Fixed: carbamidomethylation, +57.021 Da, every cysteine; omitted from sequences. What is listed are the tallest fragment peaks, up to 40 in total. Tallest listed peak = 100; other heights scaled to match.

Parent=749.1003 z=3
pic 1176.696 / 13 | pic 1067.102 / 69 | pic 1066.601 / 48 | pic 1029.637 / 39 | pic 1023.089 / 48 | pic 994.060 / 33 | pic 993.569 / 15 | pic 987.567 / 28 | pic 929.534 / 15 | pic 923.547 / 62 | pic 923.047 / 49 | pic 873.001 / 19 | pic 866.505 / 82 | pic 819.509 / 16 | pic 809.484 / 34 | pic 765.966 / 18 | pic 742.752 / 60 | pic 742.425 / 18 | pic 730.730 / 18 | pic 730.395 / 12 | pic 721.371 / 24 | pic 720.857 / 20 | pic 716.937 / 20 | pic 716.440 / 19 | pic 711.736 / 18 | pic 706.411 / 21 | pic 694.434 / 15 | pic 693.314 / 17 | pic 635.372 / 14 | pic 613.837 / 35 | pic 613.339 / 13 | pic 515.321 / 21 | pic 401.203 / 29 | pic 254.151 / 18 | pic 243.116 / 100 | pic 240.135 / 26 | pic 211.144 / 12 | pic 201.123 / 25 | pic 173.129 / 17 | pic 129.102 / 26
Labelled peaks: {"y13²⁺": 765.97, "y14²⁺ +S": 809.48, "y15²⁺ +N": 866.51, "y16²⁺ +L": 923.05, "y17²⁺ +E": 987.57, "y18²⁺ +A": 1023.09, "y19²⁺ +S": 1066.60, "b2 +IS": 201.12, "b4 +AE": 401.20, "y1-H2O": 129.10, "b3-H2O": 254.15, "a2": 173.13, "y16²⁺ M+1": 923.55, "y19²⁺ M+1": 1067.10}
Top candidate: ISAELNSVLNDIVKIVNYIK
Est. probability: 90%
PTMs: none
Chemical formula: C102H173N25O31
Observed mass: 2244.279 Da
Stretches of unproven order: V8-K20

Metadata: Sample details: run type: standard. The technique used to fragment the peptides was HCD. Sample: chemically synthesised peptides.